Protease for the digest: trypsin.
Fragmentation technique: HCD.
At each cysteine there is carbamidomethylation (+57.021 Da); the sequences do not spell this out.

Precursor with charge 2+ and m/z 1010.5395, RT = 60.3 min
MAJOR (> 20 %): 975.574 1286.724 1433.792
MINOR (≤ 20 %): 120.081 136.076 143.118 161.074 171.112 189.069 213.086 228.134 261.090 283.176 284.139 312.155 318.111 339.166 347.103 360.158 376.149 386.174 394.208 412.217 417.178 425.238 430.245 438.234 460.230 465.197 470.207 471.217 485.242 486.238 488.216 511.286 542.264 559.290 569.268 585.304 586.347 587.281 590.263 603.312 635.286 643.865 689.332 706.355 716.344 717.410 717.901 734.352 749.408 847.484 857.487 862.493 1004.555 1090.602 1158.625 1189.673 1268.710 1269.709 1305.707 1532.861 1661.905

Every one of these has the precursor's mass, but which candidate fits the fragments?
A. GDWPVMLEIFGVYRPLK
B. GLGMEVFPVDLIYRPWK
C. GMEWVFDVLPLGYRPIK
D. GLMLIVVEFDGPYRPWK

It is B, GLGMEVFPVDLIYRPWK.

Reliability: 99%
Assignments: 430.245 [y3], 586.347 [y4], 749.408 [y5], 862.493 [y6], 975.574 [y7], 1090.602 [y8], 1189.673 [y9], 1286.724 [y10], 643.865 [y10^2], 1433.792 [y11], 1532.861 [y12], 1661.905 [y13], 171.112 [b2], 228.134 [b3], 488.216 [b5], 587.281 [b6], 734.352 [b7], 1268.710 [y10-H2O], 470.207 [b5-H2O], 716.344 [b7-H2O], 143.118 [a2], 559.290 [a6], 706.355 [a7], 161.074 [int. GM-CO], 189.069 [int. GM], 261.090 [int. ME], 284.139 [int. PW], 312.155 [int. PVD], 318.111 [int. GME], 360.158 [int. MEV], 417.178 [int. GMEV], 425.238 [int. PVDL], 120.081 [imm(F)], 136.076 [imm(Y)]